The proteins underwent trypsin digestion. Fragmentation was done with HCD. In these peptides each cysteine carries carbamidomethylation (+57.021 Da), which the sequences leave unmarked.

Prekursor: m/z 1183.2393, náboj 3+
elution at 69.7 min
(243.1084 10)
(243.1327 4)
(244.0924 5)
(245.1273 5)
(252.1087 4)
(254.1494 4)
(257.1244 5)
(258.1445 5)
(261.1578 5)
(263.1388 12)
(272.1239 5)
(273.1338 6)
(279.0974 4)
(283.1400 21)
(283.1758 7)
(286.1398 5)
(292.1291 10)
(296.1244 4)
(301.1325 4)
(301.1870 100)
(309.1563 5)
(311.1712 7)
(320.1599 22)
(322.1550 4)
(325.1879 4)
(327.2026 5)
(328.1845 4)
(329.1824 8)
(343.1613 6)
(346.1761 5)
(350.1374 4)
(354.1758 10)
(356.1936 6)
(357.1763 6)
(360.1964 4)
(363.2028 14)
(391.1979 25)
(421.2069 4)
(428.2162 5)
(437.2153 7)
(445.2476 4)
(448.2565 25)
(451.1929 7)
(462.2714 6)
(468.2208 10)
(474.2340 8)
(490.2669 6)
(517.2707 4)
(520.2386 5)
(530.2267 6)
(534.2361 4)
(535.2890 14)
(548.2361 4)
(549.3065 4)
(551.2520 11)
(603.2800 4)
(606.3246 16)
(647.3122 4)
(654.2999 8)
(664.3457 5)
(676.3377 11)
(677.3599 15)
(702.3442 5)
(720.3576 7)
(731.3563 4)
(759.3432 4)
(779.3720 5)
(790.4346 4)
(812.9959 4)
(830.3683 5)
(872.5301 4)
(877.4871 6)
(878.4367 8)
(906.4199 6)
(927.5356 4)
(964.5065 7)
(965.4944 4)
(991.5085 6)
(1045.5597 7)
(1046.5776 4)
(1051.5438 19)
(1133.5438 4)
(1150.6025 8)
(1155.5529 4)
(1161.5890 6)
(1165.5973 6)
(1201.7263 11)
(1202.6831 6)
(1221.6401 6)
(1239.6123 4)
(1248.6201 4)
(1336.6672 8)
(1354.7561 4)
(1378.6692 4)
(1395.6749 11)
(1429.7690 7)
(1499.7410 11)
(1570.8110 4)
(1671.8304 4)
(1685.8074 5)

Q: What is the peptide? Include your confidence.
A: VYGAVTEKPSESFPNAANWYDAVSSSLAASFPGK [99%]

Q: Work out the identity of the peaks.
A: b2-H2O+ = 245.13 | NAA internal = 257.12 | EK internal = 258.14 | b2+ = 263.14 | YD internal = 279.10 | PNA internal = 283.14 | y3-H2O+ = 283.18 | DAV internal = 286.14 | YGA internal = 292.13 | y3+ = 301.19 | b3+ = 320.16 | GAVT internal = 329.18 | YDA internal = 350.14 | PNAA internal = 354.18 | a4+ = 363.20 | b4+ = 391.20 | y4+ = 448.26 | a5+ = 462.27 | PNAAN internal = 468.22 | b5+ = 490.27 | y5-H2O+ = 517.27 | y5+ = 535.29 | PSESF internal = 548.24 | y6+ = 606.32 | PNAANW internal = 654.30 | y7+ = 677.36 | b7-H2O+ = 702.34 | b7+ = 720.36 | y8+ = 790.43 | y9+ = 877.49 | y10+ = 964.51 | y11+ = 1051.54 | y12+ = 1150.60 | b11+ = 1161.59 | y13+ = 1221.64 | b12+ = 1248.62 | y14+ = 1336.67 | b13-NH3+ = 1378.67 | b13+ = 1395.67 | y15+ = 1499.74 | y16+ = 1685.81

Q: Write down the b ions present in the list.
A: b2, b3, b4, b5, b7, b11, b12 and b13.